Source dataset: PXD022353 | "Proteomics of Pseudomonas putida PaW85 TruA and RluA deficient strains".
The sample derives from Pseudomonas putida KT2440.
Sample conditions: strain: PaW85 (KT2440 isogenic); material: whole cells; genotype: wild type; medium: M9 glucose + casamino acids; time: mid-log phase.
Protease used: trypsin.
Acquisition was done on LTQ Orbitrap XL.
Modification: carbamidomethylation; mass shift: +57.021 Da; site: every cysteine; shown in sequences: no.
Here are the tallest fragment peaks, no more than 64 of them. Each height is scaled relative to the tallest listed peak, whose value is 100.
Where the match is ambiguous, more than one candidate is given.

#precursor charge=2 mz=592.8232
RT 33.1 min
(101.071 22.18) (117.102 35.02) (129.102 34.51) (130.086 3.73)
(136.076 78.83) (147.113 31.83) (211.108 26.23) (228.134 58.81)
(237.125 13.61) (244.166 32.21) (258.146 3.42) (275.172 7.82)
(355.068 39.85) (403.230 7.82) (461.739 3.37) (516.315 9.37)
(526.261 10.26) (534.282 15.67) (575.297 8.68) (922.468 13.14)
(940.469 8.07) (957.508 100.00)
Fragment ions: 147.113 = y1 +K, 275.172 = y2 +Q, 403.230 = y3 +Q, 516.315 = y4 +L, 957.508 = y8, 228.134 = b2 +VQ, 129.102 = y1-H2O, 130.086 = y1-NH3, 258.146 = y2-NH3, 211.108 = b2-NH3, 101.071 = Imm-Q
Best hit: VQGQQQLQQK (prob. 0.99)
Modified residues: none
Chemical formula: C49H85N17O17
Monoisotopic mass: 1183.6309 Da
Error: +0.8 ppm
Explained intensity: 54%
Bond coverage: 5 of 9
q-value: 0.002
Protein's organism: Pseudomonas putida